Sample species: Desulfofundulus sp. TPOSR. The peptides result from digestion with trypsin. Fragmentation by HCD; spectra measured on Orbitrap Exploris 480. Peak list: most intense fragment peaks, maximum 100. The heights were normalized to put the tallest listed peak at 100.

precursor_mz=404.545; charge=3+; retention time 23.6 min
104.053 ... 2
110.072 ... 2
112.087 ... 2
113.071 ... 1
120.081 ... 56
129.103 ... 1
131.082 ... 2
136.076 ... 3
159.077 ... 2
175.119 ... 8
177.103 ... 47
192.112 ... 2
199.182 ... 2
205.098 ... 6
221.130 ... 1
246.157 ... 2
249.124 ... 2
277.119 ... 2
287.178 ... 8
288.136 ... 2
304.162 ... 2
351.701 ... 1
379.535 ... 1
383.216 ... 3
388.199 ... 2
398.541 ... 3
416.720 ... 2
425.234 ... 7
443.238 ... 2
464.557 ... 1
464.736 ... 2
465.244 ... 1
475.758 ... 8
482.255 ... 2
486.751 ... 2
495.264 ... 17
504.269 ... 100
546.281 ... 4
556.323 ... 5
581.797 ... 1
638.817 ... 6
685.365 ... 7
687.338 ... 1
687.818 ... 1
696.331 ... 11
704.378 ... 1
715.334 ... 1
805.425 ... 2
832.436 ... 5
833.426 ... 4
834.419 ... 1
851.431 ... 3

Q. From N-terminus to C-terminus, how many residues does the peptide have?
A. Residue count: 10.

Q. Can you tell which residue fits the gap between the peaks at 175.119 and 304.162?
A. Gap: 129.043 | Match: glutamate (E) | Residue mass: 129.043

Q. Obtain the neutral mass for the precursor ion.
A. From (m/z − 1.00728) × 3 we get 1210.613 Da.

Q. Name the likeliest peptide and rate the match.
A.
  GFGTFEIRER (near certain, 99%)

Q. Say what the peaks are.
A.
112.087,imm(R-NH3)
120.081,imm(F)
131.082,internal GT-CO
159.077,internal GT
175.119,y1
177.103,a2
205.098,b2
221.130,internal TF-CO
249.124,internal TF
277.119,internal FE
287.178,y4²⁺
304.162,y2
351.701,y5²⁺
398.541,precursor-H2O³⁺
416.720,y6-NH3²⁺
425.234,y6²⁺
443.238,y3-NH3
475.758,y7²⁺
495.264,y8-H2O²⁺
504.269,y8²⁺
556.323,y4-NH3
685.365,y5-NH3
832.436,y6-NH3